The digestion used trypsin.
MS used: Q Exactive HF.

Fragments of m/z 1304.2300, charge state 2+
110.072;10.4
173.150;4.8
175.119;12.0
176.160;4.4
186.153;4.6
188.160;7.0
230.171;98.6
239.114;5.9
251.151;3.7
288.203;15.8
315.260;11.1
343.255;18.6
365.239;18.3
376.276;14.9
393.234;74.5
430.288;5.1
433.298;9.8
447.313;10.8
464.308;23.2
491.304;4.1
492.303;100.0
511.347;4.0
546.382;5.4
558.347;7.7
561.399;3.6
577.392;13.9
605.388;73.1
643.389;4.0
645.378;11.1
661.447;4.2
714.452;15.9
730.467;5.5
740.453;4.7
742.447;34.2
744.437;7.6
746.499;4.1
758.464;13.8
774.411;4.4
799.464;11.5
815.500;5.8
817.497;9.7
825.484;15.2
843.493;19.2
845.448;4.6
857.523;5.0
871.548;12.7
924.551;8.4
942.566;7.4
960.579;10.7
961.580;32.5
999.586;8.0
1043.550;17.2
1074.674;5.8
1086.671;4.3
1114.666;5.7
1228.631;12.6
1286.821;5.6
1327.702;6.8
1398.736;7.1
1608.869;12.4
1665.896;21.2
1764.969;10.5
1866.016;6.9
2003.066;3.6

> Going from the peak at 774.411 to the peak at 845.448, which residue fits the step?
Observed 71.037, residue mass 71.037, matched to alanine (A).

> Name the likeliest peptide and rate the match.
[+229.1629]-YVIHTVGPIAVGQPTASQAAELR 99%

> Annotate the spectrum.
imm H at 110.072, y1 at 175.119, intact tag at 230.171, int HT at 239.114, int IH at 251.151, y2 at 288.203, a1 at 365.239, b1 at 393.234, a2 at 464.308, b2 at 492.303, a3 at 577.392, b3 at 605.388, a4 at 714.452, b4 at 742.447, y7 at 774.411, a5 at 815.500, b5-H2O at 825.484, b5 at 843.493, y8 at 845.448, b6-H2O at 924.551, b6 at 942.566, b7 at 999.586, y10 at 1043.550, y12 at 1228.631, y13 at 1327.702, y14 at 1398.736, y16 at 1608.869, y17 at 1665.896, y18 at 1764.969, y19 at 1866.016, y20 at 2003.066

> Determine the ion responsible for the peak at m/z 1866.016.
The peak at m/z 1866.016 comes from y19, that is, the last 19 residues (TVGPIAVGQPTASQAAELR), charge 1+.